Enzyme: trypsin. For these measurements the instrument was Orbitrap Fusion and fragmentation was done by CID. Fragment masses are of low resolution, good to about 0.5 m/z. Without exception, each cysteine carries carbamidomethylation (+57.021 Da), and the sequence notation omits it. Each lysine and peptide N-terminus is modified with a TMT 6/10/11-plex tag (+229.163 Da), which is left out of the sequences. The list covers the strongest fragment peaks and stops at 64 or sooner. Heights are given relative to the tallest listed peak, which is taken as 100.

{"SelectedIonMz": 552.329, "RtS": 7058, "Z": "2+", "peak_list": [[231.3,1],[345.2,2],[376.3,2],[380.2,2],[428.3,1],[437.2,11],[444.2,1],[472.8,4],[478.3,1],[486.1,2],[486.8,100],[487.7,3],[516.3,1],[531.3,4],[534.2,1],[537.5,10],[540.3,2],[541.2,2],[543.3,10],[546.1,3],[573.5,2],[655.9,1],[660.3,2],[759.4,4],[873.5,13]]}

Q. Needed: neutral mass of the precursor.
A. Applying (m/z − 1.00728) × 2 yields 1102.643 Da.

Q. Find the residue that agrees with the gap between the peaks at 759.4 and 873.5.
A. Observed 114.1, residue mass 114.0, matched to asparagine (N).

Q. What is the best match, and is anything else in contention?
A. TIESVNVL
Match confidence: confident

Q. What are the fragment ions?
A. 345.2 y3; 531.3 y5; 543.3 prec-H2O++; 759.4 b5; 873.5 b6

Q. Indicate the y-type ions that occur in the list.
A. y3 and y5.